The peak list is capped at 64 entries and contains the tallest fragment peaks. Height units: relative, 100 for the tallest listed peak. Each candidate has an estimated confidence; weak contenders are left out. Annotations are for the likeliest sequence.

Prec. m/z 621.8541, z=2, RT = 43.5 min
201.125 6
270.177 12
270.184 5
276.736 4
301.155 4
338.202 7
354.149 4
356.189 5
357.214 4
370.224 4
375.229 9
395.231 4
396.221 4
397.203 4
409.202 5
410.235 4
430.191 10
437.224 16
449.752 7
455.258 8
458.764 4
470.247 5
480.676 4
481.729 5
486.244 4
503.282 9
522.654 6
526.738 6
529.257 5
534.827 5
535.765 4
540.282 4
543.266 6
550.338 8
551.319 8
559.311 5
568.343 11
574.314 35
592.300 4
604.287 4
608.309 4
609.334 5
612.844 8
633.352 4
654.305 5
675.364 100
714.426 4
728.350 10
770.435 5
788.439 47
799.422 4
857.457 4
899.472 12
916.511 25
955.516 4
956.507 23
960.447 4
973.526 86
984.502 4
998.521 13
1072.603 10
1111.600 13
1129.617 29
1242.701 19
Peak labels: 675.364 y6; 973.526 y9; 788.439 y7; 574.314 y5; 1129.617 y11; 916.511 y8; 956.507 y9-17; 1242.701 precursor; 1111.600 y11-18; 899.472 y8-17; 568.343 b6; 430.191 TAQE internal; 1072.603 y10; 375.229 y3; 503.282 y4; 550.338 b6-18; 612.844 precursor-18(2+); 455.258 b5; 551.319 b6-17; 449.752 y8-18(2+); 270.184 b3; 770.435 y7-18; 458.764 y8(2+); 955.516 y9-18; 357.214 y3-18
Potential peptides:
#1 LGVGQLTAQEVK: 99%
Elemental formula: C54H95N15O18
Calculated mass: 1241.6980 Da
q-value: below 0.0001
Species: Bos taurus
Stretches of unproven order: E10-K12

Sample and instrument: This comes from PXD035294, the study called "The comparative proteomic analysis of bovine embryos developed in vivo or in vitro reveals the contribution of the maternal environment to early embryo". The origin of the sample is Bos taurus. The study compares the proteome of bovine embryos developed in vivo (recovered from superovulated, inseminated donors) with embryos produced in vitro, to assess the maternal contribution to early development. Pools of 4 grade-1 embryos at five stages (4-6 cell, 8-12 cell, morula, compact morula, blastocyst) were analysed by label-free quantitative nanoLC-MS/MS, with 3-4 pools per origin and stage. Conditions of this sample: material: pool of 4 embryos; time: 8-12 cell stage. Peptides were generated by digestion with trypsin. Mass spectrometer used: timsTOF.